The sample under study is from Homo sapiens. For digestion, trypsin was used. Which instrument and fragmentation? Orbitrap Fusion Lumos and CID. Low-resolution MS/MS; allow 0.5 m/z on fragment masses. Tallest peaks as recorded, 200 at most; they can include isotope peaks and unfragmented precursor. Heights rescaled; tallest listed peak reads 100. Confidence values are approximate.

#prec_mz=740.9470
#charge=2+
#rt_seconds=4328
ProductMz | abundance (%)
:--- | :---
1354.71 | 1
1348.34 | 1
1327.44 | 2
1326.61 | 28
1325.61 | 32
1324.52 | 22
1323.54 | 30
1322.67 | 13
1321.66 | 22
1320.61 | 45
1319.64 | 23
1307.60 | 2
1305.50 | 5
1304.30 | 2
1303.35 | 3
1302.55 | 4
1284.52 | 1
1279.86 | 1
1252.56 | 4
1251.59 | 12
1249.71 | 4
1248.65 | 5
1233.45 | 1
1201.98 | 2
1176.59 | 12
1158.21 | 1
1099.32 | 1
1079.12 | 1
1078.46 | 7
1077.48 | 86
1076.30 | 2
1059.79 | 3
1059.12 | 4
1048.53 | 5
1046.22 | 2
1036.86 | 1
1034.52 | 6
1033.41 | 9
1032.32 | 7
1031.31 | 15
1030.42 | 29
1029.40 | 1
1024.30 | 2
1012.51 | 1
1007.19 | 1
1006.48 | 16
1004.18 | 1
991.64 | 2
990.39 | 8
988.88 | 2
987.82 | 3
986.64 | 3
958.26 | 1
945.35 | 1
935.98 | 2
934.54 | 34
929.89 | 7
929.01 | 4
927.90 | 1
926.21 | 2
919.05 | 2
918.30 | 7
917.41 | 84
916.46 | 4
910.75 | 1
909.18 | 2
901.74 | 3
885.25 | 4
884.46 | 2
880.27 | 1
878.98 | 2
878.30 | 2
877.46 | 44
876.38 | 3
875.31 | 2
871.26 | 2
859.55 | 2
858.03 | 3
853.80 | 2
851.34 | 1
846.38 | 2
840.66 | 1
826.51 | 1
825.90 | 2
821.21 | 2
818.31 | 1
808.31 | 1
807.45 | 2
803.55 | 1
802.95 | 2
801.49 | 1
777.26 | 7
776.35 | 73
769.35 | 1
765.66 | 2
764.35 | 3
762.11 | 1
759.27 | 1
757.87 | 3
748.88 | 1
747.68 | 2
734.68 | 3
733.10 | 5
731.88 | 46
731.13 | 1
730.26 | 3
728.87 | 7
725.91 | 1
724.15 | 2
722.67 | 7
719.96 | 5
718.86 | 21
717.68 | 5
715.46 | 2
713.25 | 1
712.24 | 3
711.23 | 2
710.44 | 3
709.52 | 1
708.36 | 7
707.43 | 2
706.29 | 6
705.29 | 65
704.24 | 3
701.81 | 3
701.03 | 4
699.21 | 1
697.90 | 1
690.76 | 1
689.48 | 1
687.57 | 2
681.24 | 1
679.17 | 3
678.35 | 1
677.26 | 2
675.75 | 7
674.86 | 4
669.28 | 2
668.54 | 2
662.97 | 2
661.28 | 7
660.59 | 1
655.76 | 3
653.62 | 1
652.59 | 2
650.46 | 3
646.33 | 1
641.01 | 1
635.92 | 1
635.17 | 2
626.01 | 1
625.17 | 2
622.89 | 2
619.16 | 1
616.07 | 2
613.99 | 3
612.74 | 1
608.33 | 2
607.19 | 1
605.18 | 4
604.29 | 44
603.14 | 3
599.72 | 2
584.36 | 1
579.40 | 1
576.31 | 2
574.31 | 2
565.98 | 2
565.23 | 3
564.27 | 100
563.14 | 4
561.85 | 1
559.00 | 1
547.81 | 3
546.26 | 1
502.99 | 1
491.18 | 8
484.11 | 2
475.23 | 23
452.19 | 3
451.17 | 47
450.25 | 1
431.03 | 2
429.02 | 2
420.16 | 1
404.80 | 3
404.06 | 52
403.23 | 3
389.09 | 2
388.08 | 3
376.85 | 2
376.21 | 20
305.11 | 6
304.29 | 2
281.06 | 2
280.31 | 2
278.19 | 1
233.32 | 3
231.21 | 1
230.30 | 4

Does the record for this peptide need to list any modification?
Yes - a TMTpro tag on the N-terminus and a TMTpro tag on K8.

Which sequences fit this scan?
#1 [TMTpro]-VAETPDIK[TMTpro] (99%)

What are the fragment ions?
451.17 y1, 564.27 y2, 776.35 y4, 877.46 y5, 1006.48 y6, 1077.48 y7, 404.06 b1, 475.23 b2, 604.29 b3, 705.29 b4, 917.41 b6, 1030.42 b7, 661.28 y3-18, 376.21 a1, 677.26 a4, 731.88 precursor-18^2+, 452.19 y1 isotope, 565.23 y2 isotope, 605.18 b3 isotope, 706.29 b4 isotope, 777.26 y4 isotope, 878.30 y5 isotope, 918.30 b6 isotope, 1031.31 b7 isotope, 1078.46 y7 isotope

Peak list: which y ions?
y1, y2, y4, y5, y6 and y7.

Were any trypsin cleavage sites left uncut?
No missed sites.

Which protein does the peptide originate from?
Small ribosomal subunit protein uS7 (RPS5, P46782), residues 11 to 18.